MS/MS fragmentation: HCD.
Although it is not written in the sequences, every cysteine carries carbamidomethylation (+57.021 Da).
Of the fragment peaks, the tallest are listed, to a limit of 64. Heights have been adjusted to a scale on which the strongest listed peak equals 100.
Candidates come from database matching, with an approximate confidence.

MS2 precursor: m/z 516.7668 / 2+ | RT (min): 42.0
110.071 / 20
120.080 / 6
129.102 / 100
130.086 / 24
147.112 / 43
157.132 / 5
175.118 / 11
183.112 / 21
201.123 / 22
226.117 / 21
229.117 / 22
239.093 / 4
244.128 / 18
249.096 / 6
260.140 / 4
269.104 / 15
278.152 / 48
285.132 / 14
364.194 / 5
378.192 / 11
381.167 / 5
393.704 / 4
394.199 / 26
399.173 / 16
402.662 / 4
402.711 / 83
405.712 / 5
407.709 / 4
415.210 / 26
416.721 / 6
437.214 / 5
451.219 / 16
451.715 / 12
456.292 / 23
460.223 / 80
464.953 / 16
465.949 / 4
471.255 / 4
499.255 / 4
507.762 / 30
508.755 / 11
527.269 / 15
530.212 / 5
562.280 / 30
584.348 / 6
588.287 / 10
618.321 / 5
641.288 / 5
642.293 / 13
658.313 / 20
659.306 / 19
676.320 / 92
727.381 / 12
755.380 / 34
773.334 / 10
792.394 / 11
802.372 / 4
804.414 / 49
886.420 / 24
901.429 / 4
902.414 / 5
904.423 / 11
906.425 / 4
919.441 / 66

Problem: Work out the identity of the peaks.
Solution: [(147.112, "y1+"), (278.152, "y2+"), (415.210, "y3+"), (562.280, "y4+"), (676.320, "y5+"), (804.414, "y6+"), (402.711, "y6++"), (919.441, "y7+"), (460.223, "y7++"), (229.117, "b2+"), (471.255, "b4+"), (618.321, "b5+"), (755.380, "b6+"), (378.192, "b6++"), (886.420, "b7+"), (129.102, "y1-H2O+"), (130.086, "y1-NH3+"), (260.140, "y2-H2O+"), (394.199, "y6-NH3++"), (901.429, "y7-H2O+"), (902.414, "y7-NH3+"), (451.219, "y7-H2O++"), (451.715, "y7-NH3++"), (201.123, "a2+"), (727.381, "a6+"), (507.762, "p-H2O++"), (244.128, "int. DK"), (269.104, "int. HM"), (285.132, "int. FH"), (399.173, "int. NFH"), (527.269, "int. KNFH"), (530.212, "int. NFHM"), (110.071, "Imm-H"), (120.080, "Imm-F")]

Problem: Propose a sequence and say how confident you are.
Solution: LDKNFHMK, high

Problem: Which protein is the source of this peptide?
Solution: Zyxin (ZYX, Q15942), residues 526 to 533.

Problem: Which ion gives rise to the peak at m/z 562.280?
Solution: mz=562.280; ion=y4+; description=the last 4 residues (FHMK), charge 1+